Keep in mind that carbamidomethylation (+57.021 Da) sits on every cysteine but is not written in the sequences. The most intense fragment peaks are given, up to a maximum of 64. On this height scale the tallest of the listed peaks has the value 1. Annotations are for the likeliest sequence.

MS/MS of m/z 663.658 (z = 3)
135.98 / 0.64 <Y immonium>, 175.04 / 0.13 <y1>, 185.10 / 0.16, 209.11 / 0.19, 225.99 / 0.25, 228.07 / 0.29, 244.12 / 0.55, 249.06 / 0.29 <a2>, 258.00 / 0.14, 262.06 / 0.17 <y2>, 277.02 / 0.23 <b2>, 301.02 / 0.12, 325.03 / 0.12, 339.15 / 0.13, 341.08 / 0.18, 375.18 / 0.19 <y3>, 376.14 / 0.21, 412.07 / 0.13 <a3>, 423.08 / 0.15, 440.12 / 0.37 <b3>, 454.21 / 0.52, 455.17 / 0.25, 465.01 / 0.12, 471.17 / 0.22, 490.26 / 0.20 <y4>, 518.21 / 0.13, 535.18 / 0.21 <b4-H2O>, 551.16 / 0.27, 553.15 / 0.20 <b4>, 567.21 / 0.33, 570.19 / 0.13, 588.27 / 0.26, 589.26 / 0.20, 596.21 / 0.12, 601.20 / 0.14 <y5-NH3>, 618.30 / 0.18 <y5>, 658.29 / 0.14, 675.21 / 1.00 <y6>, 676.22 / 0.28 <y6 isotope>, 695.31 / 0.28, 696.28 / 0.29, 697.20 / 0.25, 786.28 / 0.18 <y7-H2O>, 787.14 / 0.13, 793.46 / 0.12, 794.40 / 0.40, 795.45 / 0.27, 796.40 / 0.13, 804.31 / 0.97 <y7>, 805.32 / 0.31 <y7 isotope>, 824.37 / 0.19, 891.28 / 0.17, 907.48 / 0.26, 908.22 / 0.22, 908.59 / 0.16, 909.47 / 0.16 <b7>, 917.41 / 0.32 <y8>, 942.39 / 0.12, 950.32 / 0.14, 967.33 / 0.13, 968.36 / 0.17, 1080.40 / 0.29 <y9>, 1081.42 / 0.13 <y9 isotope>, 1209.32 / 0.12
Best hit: EFYLVQEYIEGQDISR, very high, 99%
Modified residues: none; Formula: C90H133N21O30; Cleavages seen: 12 of 15; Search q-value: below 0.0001; Neutral mass: 1987.952 Da

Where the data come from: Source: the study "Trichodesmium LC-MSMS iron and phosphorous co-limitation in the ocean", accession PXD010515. The sample originates from Trichodesmium erythraeum IMS101. Sample details: strain: IMS101. The protein sample was treated with trypsin for digestion. Acquired on Orbitrap Fusion. Fragment masses are of low resolution, good to about 0.5 m/z.